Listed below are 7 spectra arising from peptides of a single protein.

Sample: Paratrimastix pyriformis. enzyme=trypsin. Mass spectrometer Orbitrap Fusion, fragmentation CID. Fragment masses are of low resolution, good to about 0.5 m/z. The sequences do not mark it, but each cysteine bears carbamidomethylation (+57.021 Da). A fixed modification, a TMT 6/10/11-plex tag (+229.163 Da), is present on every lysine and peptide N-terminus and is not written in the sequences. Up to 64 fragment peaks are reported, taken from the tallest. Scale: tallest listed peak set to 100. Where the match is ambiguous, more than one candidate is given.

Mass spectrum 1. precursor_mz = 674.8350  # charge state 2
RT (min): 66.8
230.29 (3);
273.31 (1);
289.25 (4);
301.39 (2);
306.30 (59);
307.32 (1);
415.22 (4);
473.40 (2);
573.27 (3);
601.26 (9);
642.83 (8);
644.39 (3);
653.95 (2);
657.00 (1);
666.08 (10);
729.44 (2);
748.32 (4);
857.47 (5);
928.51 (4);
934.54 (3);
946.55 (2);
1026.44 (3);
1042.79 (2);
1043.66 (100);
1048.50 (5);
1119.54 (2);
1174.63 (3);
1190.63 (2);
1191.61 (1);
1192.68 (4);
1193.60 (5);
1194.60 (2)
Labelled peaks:
m/z 306.30: y2
m/z 748.32: y7
m/z 934.54: y8
m/z 1048.50: y9
m/z 301.39: b1
m/z 415.22: b2
m/z 601.26: b3
m/z 729.44: b5
m/z 857.47: b6
m/z 928.51: b7
m/z 1043.66: b8
m/z 1174.63: b9
m/z 289.25: y2-NH3
m/z 1026.44: b8-NH3
m/z 273.31: a1
m/z 573.27: a3
m/z 644.39: a4
m/z 666.08: p-H2O++
Best match: ANWAGQADMR (confidence 99%)

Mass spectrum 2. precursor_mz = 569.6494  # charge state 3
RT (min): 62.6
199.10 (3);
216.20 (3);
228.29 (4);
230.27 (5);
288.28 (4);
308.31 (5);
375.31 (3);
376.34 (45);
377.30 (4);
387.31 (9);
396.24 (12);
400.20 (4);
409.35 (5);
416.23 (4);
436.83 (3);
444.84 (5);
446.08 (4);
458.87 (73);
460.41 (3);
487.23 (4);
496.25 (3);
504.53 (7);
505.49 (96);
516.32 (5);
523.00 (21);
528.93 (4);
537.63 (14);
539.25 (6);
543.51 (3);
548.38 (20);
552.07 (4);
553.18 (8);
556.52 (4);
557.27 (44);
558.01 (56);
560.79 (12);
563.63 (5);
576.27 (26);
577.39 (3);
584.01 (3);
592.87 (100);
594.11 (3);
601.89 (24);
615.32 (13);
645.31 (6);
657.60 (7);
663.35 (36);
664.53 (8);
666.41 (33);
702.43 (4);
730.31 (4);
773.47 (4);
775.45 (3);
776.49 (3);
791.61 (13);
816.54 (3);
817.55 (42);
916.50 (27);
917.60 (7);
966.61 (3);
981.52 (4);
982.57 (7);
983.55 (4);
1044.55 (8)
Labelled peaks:
m/z 376.34: y1
m/z 505.49: y2
m/z 576.27: y3
m/z 663.35: y4
m/z 791.61: y5
m/z 396.24: y5++
m/z 516.32: b3
m/z 615.32: b4
m/z 702.43: b5
m/z 817.55: b6
m/z 409.35: b6++
m/z 916.50: b7
m/z 458.87: b7++
m/z 1044.55: b8
m/z 523.00: b8++
m/z 601.89: b10++
m/z 666.41: b11++
m/z 773.47: y5-H2O
m/z 557.27: b9-H2O++
m/z 592.87: b10-H2O++
m/z 377.30: y1 M+1
m/z 577.39: y3 M+1
m/z 664.53: y4 M+1
m/z 917.60: b7 M+1
Best match: ATNVSDVQSAEK (confidence 99%)

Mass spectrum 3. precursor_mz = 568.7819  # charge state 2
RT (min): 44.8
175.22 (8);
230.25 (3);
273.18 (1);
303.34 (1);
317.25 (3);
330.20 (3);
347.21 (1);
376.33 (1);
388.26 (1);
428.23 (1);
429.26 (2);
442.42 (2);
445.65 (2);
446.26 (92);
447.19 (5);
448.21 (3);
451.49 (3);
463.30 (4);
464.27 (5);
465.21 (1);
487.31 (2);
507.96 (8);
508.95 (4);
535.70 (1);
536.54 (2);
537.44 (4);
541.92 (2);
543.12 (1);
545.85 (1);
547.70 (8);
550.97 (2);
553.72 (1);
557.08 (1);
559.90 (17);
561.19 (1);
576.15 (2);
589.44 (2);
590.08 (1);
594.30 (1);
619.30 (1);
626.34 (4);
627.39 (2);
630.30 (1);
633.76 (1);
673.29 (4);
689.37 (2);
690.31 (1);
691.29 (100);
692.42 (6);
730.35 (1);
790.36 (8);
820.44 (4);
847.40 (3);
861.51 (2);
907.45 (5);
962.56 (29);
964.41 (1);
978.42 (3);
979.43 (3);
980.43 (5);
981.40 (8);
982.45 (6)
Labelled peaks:
m/z 175.22: y1
m/z 446.26: y4
m/z 820.44: y7
m/z 317.25: b1
m/z 576.15: b3
m/z 691.29: b4
m/z 790.36: b5
m/z 847.40: b6
m/z 962.56: b7
m/z 330.20: y3-NH3
m/z 429.26: y4-NH3
m/z 673.29: b4-H2O
m/z 559.90: p-H2O++
m/z 447.19: y4 M+1
m/z 692.42: b4 M+1
Best match: SMQDVGDR (confidence 99%)

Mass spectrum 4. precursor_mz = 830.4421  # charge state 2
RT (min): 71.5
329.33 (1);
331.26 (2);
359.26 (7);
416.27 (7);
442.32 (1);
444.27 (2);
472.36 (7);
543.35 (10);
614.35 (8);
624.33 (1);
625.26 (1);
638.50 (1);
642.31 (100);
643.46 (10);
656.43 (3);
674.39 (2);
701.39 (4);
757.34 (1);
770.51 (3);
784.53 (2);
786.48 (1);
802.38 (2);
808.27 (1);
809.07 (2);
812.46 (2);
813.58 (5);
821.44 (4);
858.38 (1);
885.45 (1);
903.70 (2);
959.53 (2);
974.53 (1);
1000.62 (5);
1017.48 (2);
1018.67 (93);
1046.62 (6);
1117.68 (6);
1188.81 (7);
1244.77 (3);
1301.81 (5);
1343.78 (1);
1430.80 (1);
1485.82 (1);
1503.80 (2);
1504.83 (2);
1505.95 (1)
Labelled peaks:
m/z 416.27: y4
m/z 642.31: y6
m/z 959.53: y9
m/z 1046.62: y10
m/z 1117.68: y11
m/z 1188.81: y12
m/z 1301.81: y13
m/z 359.26: b1
m/z 472.36: b2
m/z 543.35: b3
m/z 614.35: b4
m/z 701.39: b5
m/z 802.38: b6
m/z 1018.67: b8
m/z 1244.77: b10
m/z 1343.78: b11
m/z 1485.82: b13
m/z 1000.62: b8-H2O
m/z 821.44: p-H2O++
m/z 643.46: y6 M+1
Best match: EIAASTTDPEVAAR (confidence 99%)

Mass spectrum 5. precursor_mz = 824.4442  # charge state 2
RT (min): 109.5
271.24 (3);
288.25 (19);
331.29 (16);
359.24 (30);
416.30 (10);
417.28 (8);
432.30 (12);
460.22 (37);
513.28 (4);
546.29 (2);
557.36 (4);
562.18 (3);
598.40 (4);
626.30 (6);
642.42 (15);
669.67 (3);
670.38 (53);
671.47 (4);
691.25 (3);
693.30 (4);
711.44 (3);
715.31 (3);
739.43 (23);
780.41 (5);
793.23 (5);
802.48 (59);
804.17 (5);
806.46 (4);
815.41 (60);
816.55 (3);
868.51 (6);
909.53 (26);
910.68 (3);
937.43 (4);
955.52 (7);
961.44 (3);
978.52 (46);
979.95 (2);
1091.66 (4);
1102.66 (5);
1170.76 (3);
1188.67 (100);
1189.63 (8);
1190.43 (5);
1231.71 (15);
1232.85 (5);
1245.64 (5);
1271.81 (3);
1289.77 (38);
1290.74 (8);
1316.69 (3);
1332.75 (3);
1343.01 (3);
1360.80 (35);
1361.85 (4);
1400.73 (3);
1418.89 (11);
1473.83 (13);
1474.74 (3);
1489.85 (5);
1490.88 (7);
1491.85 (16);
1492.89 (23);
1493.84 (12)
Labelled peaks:
m/z 288.25: y2
m/z 417.28: y3
m/z 546.29: y4
m/z 693.30: y5
m/z 780.41: y6
m/z 978.52: y8
m/z 1091.66: y9
m/z 1188.67: y10
m/z 1289.77: y11
m/z 359.24: b1
m/z 460.22: b2
m/z 557.36: b3
m/z 670.38: b4
m/z 868.51: b6
m/z 955.52: b7
m/z 1102.66: b8
m/z 1231.71: b9
m/z 1360.80: b10
m/z 1473.83: b11
m/z 271.24: y2-NH3
m/z 961.44: y8-NH3
m/z 1170.76: y10-H2O
m/z 1271.81: y11-H2O
m/z 331.29: a1
m/z 432.30: a2
m/z 642.42: a4
m/z 739.43: a5
m/z 1332.75: a10
m/z 815.41: p-H2O++
m/z 671.47: b4 M+1
m/z 1189.63: y10 M+1
m/z 1232.85: b9 M+1
m/z 1290.74: y11 M+1
m/z 1361.85: b10 M+1
m/z 1474.74: b11 M+1
Best match: ETPLPTSFEELR (confidence 99%)

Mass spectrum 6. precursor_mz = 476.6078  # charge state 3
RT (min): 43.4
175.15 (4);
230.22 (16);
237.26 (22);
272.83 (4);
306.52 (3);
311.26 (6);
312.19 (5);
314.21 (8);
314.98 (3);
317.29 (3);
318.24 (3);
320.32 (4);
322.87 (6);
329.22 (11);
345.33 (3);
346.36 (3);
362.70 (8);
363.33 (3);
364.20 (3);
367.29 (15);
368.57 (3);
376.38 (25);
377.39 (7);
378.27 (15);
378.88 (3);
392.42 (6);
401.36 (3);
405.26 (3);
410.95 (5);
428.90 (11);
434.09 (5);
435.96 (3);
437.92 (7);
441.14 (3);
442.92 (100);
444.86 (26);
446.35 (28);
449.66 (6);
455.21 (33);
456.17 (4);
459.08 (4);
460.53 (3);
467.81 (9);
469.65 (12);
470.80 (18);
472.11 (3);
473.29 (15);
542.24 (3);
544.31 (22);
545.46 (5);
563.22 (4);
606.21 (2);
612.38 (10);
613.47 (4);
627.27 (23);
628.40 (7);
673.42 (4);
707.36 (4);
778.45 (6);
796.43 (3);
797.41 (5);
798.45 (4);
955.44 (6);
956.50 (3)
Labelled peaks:
m/z 376.38: y1
m/z 473.29: y2
m/z 237.26: y2++
m/z 544.31: y3
m/z 673.42: y4
m/z 401.36: y5++
m/z 367.29: b1
m/z 627.27: b3
m/z 378.27: b4++
m/z 442.92: b5++
m/z 955.44: b6
m/z 455.21: y2-H2O
m/z 469.65: b6-NH3++ or b6-H2O++
m/z 470.80: p-H2O+++
m/z 377.39: y1 M+1
m/z 456.17: y2-H2O M+1
m/z 545.46: y3 M+1
m/z 628.40: b3 M+1
m/z 956.50: b6 M+1
Best match: HLM(ox)QEAPK (confidence 99%)

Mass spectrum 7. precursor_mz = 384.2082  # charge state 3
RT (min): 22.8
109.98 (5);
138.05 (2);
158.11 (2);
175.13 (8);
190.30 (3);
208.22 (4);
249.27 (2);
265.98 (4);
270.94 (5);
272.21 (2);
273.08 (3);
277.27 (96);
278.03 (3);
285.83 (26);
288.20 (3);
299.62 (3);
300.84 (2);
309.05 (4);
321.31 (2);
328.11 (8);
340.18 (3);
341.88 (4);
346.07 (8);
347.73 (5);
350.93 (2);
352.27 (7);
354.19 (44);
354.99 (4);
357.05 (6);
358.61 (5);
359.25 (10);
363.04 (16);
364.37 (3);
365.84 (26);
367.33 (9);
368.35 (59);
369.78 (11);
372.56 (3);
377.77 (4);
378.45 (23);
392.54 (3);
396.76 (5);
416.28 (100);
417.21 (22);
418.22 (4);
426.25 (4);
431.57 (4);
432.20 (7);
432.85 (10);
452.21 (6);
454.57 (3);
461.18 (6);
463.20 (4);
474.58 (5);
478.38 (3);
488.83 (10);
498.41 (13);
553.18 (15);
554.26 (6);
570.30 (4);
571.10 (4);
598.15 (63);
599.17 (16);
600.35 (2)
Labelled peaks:
m/z 175.13: y1
m/z 288.20: y2
m/z 359.25: y3
m/z 416.28: y4
m/z 553.18: y5
m/z 277.27: y5++
m/z 346.07: y6++
m/z 461.18: b2
m/z 368.35: b4++
m/z 488.83: b7++
m/z 158.11: y1-NH3
m/z 570.30: a3
m/z 378.45: p-H2O+++
m/z 109.98: imm(H)
m/z 417.21: y4 M+1
m/z 554.26: y5 M+1
Best match: ACHHGALR (confidence 99%)

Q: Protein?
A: 4-hydroxyphenylacetate decarboxylase-activating enzyme fusion protein (PAPYR_2001, A0ABQ8UUK9).

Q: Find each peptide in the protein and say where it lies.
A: SMQDVGDR (140-147), ATNVSDVQSAEK (205-216), EIAASTTDPEVAAR (243-256), ETPLPTSFEELR (494-505), ANWAGQADMR (600-609), HLMQEAPK (610-617), ACHHGALR (932-939).

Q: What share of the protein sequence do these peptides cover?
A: That is 72 of 1169 residues, so 6%.